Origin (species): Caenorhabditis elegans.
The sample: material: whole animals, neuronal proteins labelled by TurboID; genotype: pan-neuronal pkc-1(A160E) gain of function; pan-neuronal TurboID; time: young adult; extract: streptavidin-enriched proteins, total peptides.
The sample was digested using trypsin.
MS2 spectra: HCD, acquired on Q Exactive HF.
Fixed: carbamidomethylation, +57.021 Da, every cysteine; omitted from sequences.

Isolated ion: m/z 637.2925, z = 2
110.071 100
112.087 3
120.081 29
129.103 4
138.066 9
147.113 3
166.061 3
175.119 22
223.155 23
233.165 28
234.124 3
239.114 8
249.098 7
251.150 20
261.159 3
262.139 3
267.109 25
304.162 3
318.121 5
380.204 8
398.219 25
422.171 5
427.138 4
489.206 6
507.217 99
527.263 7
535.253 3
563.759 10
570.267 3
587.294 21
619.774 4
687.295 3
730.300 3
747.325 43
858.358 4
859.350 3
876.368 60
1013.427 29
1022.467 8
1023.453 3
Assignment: FLHECPWER
Est. probability: 99%
Modified residues: only the fixed ones
Monoisotopic mass: 1272.5710 Da
Share of listed intensity explained: 90%
Bonds covered: 7 of 8
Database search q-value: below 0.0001
Source protein: Pyruvate carboxylase 1 (pyc-1, O17732)
Residues: 614-622
Protein's organism: Caenorhabditis elegans
Fragment matches:
110.071 100 H immonium
112.087 3 R-NH3 immonium
120.081 29 F immonium
129.103 4 unknown
138.066 9 unknown
147.113 3 unknown
166.061 3 unknown
175.119 22 y1
223.155 23 int(LH-CO)
233.165 28 a2
234.124 3 unknown
239.114 8 int(HE-CO)
249.098 7 int(HE-H2O)
251.150 20 int(LH)
261.159 3 b2
262.139 3 unknown
267.109 25 int(HE)
304.162 3 y2
318.121 5 unknown
380.204 8 b3-H2O
398.219 25 b3
422.171 5 unknown
427.138 4 int(HEC)
489.206 6 unknown
507.217 99 y7^2
527.263 7 b4
535.253 3 unknown
563.759 10 y8^2
570.267 3 y4-NH3
587.294 21 y4
619.774 4 unknown
687.295 3 b5
730.300 3 y5-NH3
747.325 43 y5
858.358 4 y6-H2O
859.350 3 unknown
876.368 60 y6
1013.427 29 y7
1022.467 8 unknown
1023.453 3 unknown